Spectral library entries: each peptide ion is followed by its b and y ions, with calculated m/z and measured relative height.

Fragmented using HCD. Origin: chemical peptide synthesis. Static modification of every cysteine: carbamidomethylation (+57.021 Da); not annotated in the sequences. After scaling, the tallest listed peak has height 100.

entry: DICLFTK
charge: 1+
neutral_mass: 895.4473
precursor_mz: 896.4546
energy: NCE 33
peakList:
  147.113: 12  # y1
  229.118: 14  # b2
  248.160: 19  # y2
  389.149: 100  # b3
  395.229: 35  # y3
  502.233: 24  # b4
  508.313: 13  # y4
  649.301: 5  # b5
  668.344: 16  # y5
  750.349: 3  # b6
  781.428: 5  # y6

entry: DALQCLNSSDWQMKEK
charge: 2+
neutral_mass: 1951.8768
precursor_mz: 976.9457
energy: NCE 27
peakList:
  147.113: 21  # y1
  187.071: 29  # b2
  276.155: 21  # y2
  300.155: 64  # b3
  404.250: 29  # y3
  428.214: 21  # b4
  535.291: 36  # y4
  588.245: 36  # b5
  663.349: 21  # y5
  763.342: 29  # y12^2+
  827.372: 71  # y13^2+
  849.429: 57  # y6
  883.914: 43  # y14^2+
  919.432: 43  # y15^2+
  964.456: 29  # y7
  1051.488: 36  # y8
  1104.463: 21  # b10
  1138.520: 64  # y9
  1252.563: 100  # y10
  1365.647: 71  # y11
  1525.677: 93  # y12
  1653.736: 21  # y13

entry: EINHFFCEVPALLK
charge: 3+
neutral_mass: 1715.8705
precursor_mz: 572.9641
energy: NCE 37
peakList:
  147.113: 21  # y1
  187.144: 1  # y3^2+
  260.197: 30  # y2
  271.189: 18  # y5^2+
  373.281: 16  # y3
  394.690: 2  # b6^2+
  444.318: 12  # y4
  494.236: 12  # b4
  541.371: 100  # y5
  640.439: 14  # y6
  641.304: 17  # b5
  769.482: 8  # y7
  788.373: 13  # b6
  929.512: 5  # y8
  948.403: 6  # b7
  1076.581: 2  # y9
  1077.446: 8  # b8

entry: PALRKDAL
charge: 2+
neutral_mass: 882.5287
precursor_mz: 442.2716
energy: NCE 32
peakList:
  132.102: 16  # y1
  169.097: 21  # b2
  203.139: 7  # y2
  341.206: 21  # b6^2+
  358.227: 4  # y6^2+
  376.724: 27  # b7^2+
  393.745: 11  # y7^2+
  438.282: 5  # b4
  446.261: 3  # y4
  566.377: 4  # b5
  602.362: 15  # y5
  681.404: 23  # b6
  715.446: 46  # y6
  752.441: 9  # b7
  786.483: 100  # y7

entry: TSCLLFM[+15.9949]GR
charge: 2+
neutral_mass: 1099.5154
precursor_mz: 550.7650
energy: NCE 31
peakList:
  175.119: 3  # y1
  189.087: 18  # b2
  232.140: 10  # y2
  349.118: 17  # b3
  379.176: 17  # y3
  456.725: 13  # y7^2+
  526.244: 76  # y4
  639.328: 100  # y5
  752.412: 53  # y6
  912.443: 34  # y7
  999.475: 4  # y8

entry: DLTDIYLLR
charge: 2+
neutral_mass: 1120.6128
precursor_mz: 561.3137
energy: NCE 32
peakList:
  175.119: 20  # y1
  229.118: 67  # b2
  288.203: 13  # y2
  330.166: 17  # b3
  401.287: 24  # y3
  445.193: 15  # b4
  564.350: 89  # y4
  677.434: 57  # y5
  792.461: 61  # y6
  893.509: 100  # y7

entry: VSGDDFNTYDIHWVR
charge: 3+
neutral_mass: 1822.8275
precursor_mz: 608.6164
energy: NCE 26
peakList:
  175.119: 12  # y1
  187.108: 27  # b2
  274.187: 5  # y2
  355.708: 5  # y5^2+
  460.267: 13  # y3
  545.277: 6  # y8^2+
  597.326: 17  # y4
  602.299: 19  # y9^2+
  675.833: 15  # y10^2+
  710.410: 10  # y5
  733.347: 18  # y11^2+
  790.860: 15  # y12^2+
  819.371: 69  # y13^2+
  825.437: 12  # y6
  862.887: 100  # y14^2+
  988.500: 10  # y7
  1089.548: 10  # y8
  1203.591: 8  # y9

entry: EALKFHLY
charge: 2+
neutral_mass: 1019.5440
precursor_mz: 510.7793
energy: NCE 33
peakList:
  182.081: 76  # y1
  201.087: 64  # b2
  295.165: 80  # y2
  314.171: 8  # b3
  354.197: 12  # y5^2+
  363.700: 34  # b6^2+
  410.739: 36  # y6^2+
  420.242: 54  # b7^2+
  432.224: 50  # y3
  442.266: 6  # b4
  446.258: 30  # y7^2+
  579.293: 52  # y4
  589.334: 16  # b5
  707.388: 72  # y5
  726.393: 100  # b6
  820.472: 42  # y6
  839.477: 14  # b7
  891.509: 8  # y7

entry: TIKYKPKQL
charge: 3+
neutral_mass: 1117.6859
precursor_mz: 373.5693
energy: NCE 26
peakList:
  132.102: 23  # y1
  215.139: 17  # b2
  243.158: 21  # y4^2+
  260.160: 16  # y2
  317.700: 13  # b5^2+
  388.255: 11  # y3
  388.737: 10  # y6^2+
  452.784: 100  # y7^2+
  485.308: 71  # y4
  494.303: 15  # b8^2+
  509.326: 39  # y8^2+
  613.403: 14  # y5
  776.466: 30  # y6

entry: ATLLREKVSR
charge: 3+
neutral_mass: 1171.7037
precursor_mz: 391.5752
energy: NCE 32
peakList:
  173.092: 8  # b2
  175.119: 33  # y1
  262.151: 7  # y2
  361.219: 9  # y3
  387.733: 7  # y6^2+
  444.275: 52  # y7^2+
  489.314: 5  # y4
  500.817: 100  # y8^2+
  551.341: 67  # y9^2+
  618.357: 10  # y5

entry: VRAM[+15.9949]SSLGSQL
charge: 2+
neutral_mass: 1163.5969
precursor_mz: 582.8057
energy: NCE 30
peakList:
  132.102: 25  # y1
  256.177: 7  # b2
  260.160: 31  # y2
  324.660: 12  # b6^2+
  347.193: 10  # y3
  381.202: 12  # b7^2+
  404.214: 6  # y4
  409.713: 25  # b8^2+
  453.229: 26  # b9^2+
  474.249: 16  # b4
  561.281: 10  # b5
  648.313: 38  # b6
  761.397: 100  # b7
  818.419: 87  # b8
  905.451: 66  # b9
  1033.510: 29  # b10